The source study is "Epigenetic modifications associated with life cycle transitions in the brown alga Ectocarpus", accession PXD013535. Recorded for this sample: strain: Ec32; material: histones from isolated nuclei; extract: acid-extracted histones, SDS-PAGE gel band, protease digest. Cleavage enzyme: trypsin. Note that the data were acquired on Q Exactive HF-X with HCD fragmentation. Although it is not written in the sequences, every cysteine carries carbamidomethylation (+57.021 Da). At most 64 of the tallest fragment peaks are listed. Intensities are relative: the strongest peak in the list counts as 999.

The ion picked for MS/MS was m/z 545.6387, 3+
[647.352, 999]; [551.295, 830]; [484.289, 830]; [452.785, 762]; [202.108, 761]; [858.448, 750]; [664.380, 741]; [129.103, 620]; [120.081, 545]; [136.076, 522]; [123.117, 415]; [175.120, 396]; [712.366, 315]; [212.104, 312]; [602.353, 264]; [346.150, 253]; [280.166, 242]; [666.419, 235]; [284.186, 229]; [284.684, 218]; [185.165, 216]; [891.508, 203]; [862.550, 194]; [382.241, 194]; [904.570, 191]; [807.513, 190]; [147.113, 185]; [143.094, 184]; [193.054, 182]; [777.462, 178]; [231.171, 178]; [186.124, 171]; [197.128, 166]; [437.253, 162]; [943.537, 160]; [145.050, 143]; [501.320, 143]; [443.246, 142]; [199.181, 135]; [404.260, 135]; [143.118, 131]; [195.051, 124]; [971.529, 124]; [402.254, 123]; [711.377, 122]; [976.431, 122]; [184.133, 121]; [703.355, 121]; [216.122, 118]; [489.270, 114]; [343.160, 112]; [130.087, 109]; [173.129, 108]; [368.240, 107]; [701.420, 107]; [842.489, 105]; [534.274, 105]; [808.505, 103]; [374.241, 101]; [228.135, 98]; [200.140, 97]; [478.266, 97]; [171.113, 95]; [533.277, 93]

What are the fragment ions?
175.120 → y1 +R
437.253 → y3 +YV
551.295 → y4 +N
664.380 → y5 +L
777.462 → y6 +I
891.508 → y7 +N
484.289 → b4
647.352 → b5 +Y
858.448 → b7 +PN
971.529 → b8 +I
943.537 → a8
136.076 → immonium Y

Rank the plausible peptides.
#1 RLVDYPNILNYVR (high, 99%)

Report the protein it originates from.
Glutathione S-transferase (GST, D7FPZ8), residues 283 to 295.